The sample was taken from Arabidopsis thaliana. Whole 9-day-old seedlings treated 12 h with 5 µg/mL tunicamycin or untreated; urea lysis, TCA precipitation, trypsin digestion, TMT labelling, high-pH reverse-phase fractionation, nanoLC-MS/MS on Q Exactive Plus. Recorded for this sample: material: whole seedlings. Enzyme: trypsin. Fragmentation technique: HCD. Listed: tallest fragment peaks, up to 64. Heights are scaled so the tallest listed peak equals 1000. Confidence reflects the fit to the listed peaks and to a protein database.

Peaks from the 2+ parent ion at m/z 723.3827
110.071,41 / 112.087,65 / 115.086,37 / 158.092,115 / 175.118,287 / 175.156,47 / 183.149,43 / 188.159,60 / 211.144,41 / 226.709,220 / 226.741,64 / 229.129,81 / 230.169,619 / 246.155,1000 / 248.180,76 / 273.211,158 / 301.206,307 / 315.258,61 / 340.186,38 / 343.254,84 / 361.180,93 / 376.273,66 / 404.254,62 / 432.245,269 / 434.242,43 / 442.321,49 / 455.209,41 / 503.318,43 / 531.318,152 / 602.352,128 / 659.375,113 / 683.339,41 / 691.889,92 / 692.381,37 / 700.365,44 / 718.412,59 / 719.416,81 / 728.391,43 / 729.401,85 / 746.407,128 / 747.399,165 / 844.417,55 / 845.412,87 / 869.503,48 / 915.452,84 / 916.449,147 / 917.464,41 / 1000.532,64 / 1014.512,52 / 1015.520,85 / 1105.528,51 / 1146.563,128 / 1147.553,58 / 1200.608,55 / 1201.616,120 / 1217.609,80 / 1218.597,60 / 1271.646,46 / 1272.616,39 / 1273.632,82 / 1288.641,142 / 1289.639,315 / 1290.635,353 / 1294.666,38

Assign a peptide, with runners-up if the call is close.
(+229.16)-AMVAGSPLEDAR [99%]

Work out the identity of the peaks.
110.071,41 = n/a / 112.087,65 = imm R-NH3 / 115.086,37 = n/a / 158.092,115 = y1-NH3 / 175.118,287 = y1 / 175.156,47 = n/a / 183.149,43 = internal-PL-CO / 188.159,60 = n/a / 211.144,41 = internal-PL / 226.709,220 = n/a / 226.741,64 = n/a / 229.129,81 = y2-NH3 / 230.169,619 = intact tag / 246.155,1000 = y2 / 248.180,76 = n/a / 273.211,158 = a1 / 301.206,307 = b1 / 315.258,61 = n/a / 340.186,38 = internal-PLE / 343.254,84 = n/a / 361.180,93 = y3 / 376.273,66 = n/a / 404.254,62 = a2 / 432.245,269 = b2 / 434.242,43 = n/a / 442.321,49 = n/a / 455.209,41 = internal-PLED / 503.318,43 = a3 / 531.318,152 = b3 / 602.352,128 = b4 / 659.375,113 = b5 / 683.339,41 = y6-NH3 / 691.889,92 = n/a / 692.381,37 = n/a / 700.365,44 = y6 / 718.412,59 = a6 / 719.416,81 = n/a / 728.391,43 = b6-H2O / 729.401,85 = n/a / 746.407,128 = b6 / 747.399,165 = n/a / 844.417,55 = y8 / 845.412,87 = n/a / 869.503,48 = n/a / 915.452,84 = y9 / 916.449,147 = n/a / 917.464,41 = n/a / 1000.532,64 = n/a / 1014.512,52 = y10 / 1015.520,85 = n/a / 1105.528,51 = n/a / 1146.563,128 = n/a / 1147.553,58 = n/a / 1200.608,55 = b10 / 1201.616,120 = n/a / 1217.609,80 = n/a / 1218.597,60 = n/a / 1271.646,46 = b11 / 1272.616,39 = n/a / 1273.632,82 = n/a / 1288.641,142 = n/a / 1289.639,315 = n/a / 1290.635,353 = n/a / 1294.666,38 = n/a

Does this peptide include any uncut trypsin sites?
None were missed.

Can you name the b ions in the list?
b1, b2, b3, b4, b5, b6, b10 and b11.

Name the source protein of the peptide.
SH3 domain-containing protein 3 (SH3P3, Q8L7W0), residues 143 to 154.